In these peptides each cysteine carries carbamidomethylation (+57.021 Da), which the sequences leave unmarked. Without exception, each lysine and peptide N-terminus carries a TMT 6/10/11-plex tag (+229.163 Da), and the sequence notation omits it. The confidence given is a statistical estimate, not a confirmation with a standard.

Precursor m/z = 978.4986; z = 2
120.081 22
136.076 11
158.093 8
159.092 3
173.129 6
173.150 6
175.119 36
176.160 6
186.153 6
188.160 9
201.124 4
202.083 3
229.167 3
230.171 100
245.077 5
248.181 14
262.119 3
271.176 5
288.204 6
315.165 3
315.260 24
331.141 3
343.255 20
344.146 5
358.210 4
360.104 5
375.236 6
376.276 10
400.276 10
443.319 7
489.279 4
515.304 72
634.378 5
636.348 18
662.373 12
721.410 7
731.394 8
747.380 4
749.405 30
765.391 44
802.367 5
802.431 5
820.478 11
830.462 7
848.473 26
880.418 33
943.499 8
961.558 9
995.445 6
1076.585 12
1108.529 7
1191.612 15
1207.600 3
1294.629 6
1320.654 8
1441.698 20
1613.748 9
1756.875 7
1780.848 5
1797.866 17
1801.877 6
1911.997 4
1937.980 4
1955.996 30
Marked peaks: [(120.081, "imm F"), (158.093, "y1-17"), (173.129, "int(SI-28)"), (175.119, "y1"), (201.124, "int(SI)"), (202.083, "int(NS)"), (230.171, "whole tag"), (245.077, "int(DE)"), (262.119, "int(FN)"), (271.176, "y2-17"), (288.204, "y2"), (315.165, "int(NSI)"), (315.260, "a1"), (343.255, "b1"), (344.146, "int(IDD)"), (358.210, "y3-17"), (360.104, "int(DDE)"), (375.236, "y3"), (400.276, "b2"), (489.279, "y4"), (515.304, "b3"), (634.378, "a4"), (636.348, "y5"), (662.373, "b4"), (721.410, "a5"), (731.394, "b5-18"), (747.380, "y6-18"), (749.405, "b5"), (765.391, "y6"), (820.478, "a6"), (830.462, "b6-18"), (848.473, "b6"), (880.418, "y7"), (961.558, "b7"), (995.445, "y8"), (1076.585, "b8"), (1108.529, "y9"), (1191.612, "b9"), (1207.600, "y10"), (1294.629, "y11"), (1320.654, "b10"), (1441.698, "y12"), (1613.748, "y14"), (1955.996, "parent")]
Top candidate: LGDFSVIDDEFNSIR - 99%
PTMs: only the fixed ones
Molecular formula: C84[13C]4H135N20[15N]O29
Bond coverage: 14 of 14
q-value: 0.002
Order not shown by the fragments: none

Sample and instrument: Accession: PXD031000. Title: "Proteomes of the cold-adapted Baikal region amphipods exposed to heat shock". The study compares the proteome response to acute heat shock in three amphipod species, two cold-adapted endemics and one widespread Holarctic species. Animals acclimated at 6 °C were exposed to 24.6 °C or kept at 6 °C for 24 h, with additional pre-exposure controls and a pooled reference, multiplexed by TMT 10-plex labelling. Sample details: organism: Eulimnogammarus verrucosus; material: whole body; mixed conditions: heat shock (24.6 °C, 24 h), control 6 °C before and after exposition, pooled reference. The proteins were cleaved with trypsin. Run on Q Exactive. Processing: isotope clusters collapsed and converted to charge 1; other peaks left as measured.